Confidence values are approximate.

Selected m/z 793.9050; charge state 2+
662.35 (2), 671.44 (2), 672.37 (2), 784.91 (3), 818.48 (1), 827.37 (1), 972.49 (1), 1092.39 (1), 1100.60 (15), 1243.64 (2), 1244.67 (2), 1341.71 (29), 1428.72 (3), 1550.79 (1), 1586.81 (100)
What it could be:
1) TGSPGSPGAGGVQSTAKK (fairly confident)
Calculated mass: 1585.8060 Da
Error: -6.6 ppm
Bonds covered: 5 of 17
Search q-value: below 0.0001
Observed mass: 1585.795 Da
Interpreted peaks: {"1586.81": "p", "1341.71": "y15", "1100.60": "y12", "784.91": "p-18(2+)", "1428.72": "y16", "662.35": "y15-18(2+)", "1244.67": "y14", "818.48": "y8"}

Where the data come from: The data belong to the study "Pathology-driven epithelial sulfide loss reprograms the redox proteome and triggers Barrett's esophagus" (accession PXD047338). Sample species: Homo sapiens. Recorded for this sample: material: esophageal biopsy. Protein digestion was performed with trypsin. Acquisition was done on timsTOF Pro 2.